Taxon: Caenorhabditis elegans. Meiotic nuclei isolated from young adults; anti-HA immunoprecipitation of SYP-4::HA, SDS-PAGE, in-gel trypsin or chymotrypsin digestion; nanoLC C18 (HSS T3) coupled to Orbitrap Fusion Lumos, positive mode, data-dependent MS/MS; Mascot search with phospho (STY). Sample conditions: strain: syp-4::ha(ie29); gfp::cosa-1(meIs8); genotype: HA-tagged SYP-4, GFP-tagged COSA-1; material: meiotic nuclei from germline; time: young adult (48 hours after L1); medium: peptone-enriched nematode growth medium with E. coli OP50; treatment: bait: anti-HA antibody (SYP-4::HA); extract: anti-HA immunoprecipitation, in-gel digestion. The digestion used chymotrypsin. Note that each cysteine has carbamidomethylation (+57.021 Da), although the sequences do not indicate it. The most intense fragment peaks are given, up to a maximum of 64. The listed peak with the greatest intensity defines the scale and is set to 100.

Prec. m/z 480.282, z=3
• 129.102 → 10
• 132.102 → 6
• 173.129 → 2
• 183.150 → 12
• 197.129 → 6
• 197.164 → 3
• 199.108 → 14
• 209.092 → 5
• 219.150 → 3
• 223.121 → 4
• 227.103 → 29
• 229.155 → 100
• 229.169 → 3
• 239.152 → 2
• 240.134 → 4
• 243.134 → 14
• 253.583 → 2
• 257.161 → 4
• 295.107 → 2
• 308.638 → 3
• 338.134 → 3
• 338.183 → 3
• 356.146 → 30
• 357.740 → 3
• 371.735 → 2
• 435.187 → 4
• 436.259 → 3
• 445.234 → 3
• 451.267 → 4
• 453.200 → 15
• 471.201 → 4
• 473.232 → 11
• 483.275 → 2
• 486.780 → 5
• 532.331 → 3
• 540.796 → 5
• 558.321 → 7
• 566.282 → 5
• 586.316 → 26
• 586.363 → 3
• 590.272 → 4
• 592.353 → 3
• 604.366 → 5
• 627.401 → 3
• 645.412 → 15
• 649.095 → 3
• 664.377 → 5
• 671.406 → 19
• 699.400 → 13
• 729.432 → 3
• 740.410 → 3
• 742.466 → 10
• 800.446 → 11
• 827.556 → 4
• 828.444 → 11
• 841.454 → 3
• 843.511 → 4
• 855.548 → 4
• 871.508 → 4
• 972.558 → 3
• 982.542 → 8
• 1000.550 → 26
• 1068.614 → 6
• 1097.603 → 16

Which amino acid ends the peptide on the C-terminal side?
L/I (leucine or isoleucine).

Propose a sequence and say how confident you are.
KQKFLPEEPLPL (0.99)

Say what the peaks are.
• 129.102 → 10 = unassigned
• 132.102 → 6 = y1
• 173.129 → 2 = unassigned
• 183.150 → 12 = unassigned
• 197.129 → 6 = unassigned
• 197.164 → 3 = unassigned
• 199.108 → 14 = unassigned
• 209.092 → 5 = unassigned
• 219.150 → 3 = unassigned
• 223.121 → 4 = unassigned
• 227.103 → 29 = unassigned
• 229.155 → 100 = y2
• 229.169 → 3 = a2
• 239.152 → 2 = b2-18
• 240.134 → 4 = b2-17
• 243.134 → 14 = unassigned
• 253.583 → 2 = unassigned
• 257.161 → 4 = b2
• 295.107 → 2 = unassigned
• 308.638 → 3 = unassigned
• 338.134 → 3 = int PEE-18
• 338.183 → 3 = unassigned
• 356.146 → 30 = int PEE
• 357.740 → 3 = unassigned
• 371.735 → 2 = b6^2
• 435.187 → 4 = unassigned
• 436.259 → 3 = b7^2
• 445.234 → 3 = unassigned
• 451.267 → 4 = unassigned
• 453.200 → 15 = int PEEP
• 471.201 → 4 = unassigned
• 473.232 → 11 = unassigned
• 483.275 → 2 = unassigned
• 486.780 → 5 = unassigned
• 532.331 → 3 = b4
• 540.796 → 5 = b9-17^2
• 558.321 → 7 = unassigned
• 566.282 → 5 = int PEEPL
• 586.316 → 26 = unassigned
• 586.363 → 3 = unassigned
• 590.272 → 4 = unassigned
• 592.353 → 3 = unassigned
• 604.366 → 5 = unassigned
• 627.401 → 3 = b5-18
• 645.412 → 15 = b5
• 649.095 → 3 = unassigned
• 664.377 → 5 = unassigned
• 671.406 → 19 = unassigned
• 699.400 → 13 = unassigned
• 729.432 → 3 = unassigned
• 740.410 → 3 = unassigned
• 742.466 → 10 = b6
• 800.446 → 11 = unassigned
• 827.556 → 4 = unassigned
• 828.444 → 11 = unassigned
• 841.454 → 3 = unassigned
• 843.511 → 4 = a7
• 855.548 → 4 = unassigned
• 871.508 → 4 = b7
• 972.558 → 3 = a8
• 982.542 → 8 = b8-18
• 1000.550 → 26 = b8
• 1068.614 → 6 = unassigned
• 1097.603 → 16 = b9

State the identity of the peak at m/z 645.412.
m/z 645.412 is due to b5, that is, the first 5 residues (KQKFL), charge 1+.

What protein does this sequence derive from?
MICOS complex subunit MIC27 (moma-1, Q21154), residues 59 to 70.

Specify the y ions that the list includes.
y1 and y2.

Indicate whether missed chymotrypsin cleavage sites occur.
n = 1; after F4.